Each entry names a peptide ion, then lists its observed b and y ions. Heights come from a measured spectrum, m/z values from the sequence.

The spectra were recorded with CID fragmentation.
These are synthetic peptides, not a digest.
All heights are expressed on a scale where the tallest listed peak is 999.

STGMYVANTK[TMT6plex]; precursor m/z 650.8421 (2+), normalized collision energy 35
246.108	30	b3
376.276	529	y1
377.149	170	b4
381.240	20	y5^2
477.323	390	y2
528.292	150	y7^2
540.212	200	b5
556.802	150	y8^2
591.366	599	y3
607.326	180	y9^2
639.281	400	b6
662.403	999	y4
710.318	160	b7
761.472	470	y5
824.361	70	b8
924.535	280	y6
925.408	240	b9
1112.597	30	y8

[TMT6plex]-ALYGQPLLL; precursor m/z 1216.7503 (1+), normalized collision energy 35
414.291	80	b2
455.323	20	y4
577.355	160	b3
634.376	120	b4
762.435	999	b5
803.466	20	y7
859.488	50	b6
916.550	40	y8
972.572	370	b7
1085.656	719	b8

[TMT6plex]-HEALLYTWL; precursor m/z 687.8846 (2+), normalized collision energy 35
318.181	394	y2
340.700	30	b4^2
397.242	151	b5^2
419.229	182	y3
478.774	182	b6^2
496.272	30	b2
529.298	969	b7^2
567.309	91	b3
582.292	272	y4
622.337	605	b8^2
680.393	242	b4
793.477	726	b5
956.540	999	b6
1057.588	908	b7

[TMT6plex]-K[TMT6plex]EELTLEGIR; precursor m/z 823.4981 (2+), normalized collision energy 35
288.203	20	y2
345.224	490	y3
401.245	20	y7^2
465.766	10	y8^2
474.267	40	y4
530.288	100	y9^2
586.868	40	b6^2
587.428	350	b1
651.389	450	b7^2
679.900	619	b8^2
688.399	130	y6
716.471	370	b2
736.442	390	b9^2
801.483	999	y7
845.513	360	b3
930.525	310	y8
958.597	130	b4
1059.568	390	y9
1172.729	150	b6
1301.772	749	b7
1358.793	200	b8
1471.877	480	b9

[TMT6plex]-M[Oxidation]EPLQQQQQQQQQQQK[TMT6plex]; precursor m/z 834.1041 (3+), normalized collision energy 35
316.700	35	y3^2
376.276	906	y1
377.206	244	b1
380.729	35	y4^2
444.759	58	y5^2
504.334	999	y2
506.248	395	b2
508.788	256	y6^2
572.817	209	y7^2
603.301	23	b3
632.393	871	y3
636.847	441	y8^2
700.876	453	y9^2
716.385	430	b4
760.451	685	y4
764.905	186	y10^2
844.444	651	b5
888.510	592	y5
892.964	186	y12^2
972.502	569	b6
998.032	314	y14^2
1016.569	395	y6
1100.561	488	b7
1144.627	290	y7
1228.619	488	b8
1272.686	151	y8
1356.678	383	b9
1400.744	58	y9
1484.736	302	b10
1612.795	128	b11
1740.854	58	b12
1868.912	12	b13

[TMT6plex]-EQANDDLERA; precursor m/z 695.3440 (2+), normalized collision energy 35
246.156	130	y2
359.213	120	b1
359.672	60	y6^2
375.199	90	y3
452.212	50	y8^2
487.271	110	b2
488.283	939	y4
516.241	100	y9^2
558.308	240	b3
603.310	729	y5
650.820	769	b9^2
672.351	380	b4
718.337	90	y6
787.378	669	b5
832.380	50	y7
902.405	999	b6
903.417	410	y8
1015.489	160	b7
1031.475	110	y9
1144.532	220	b8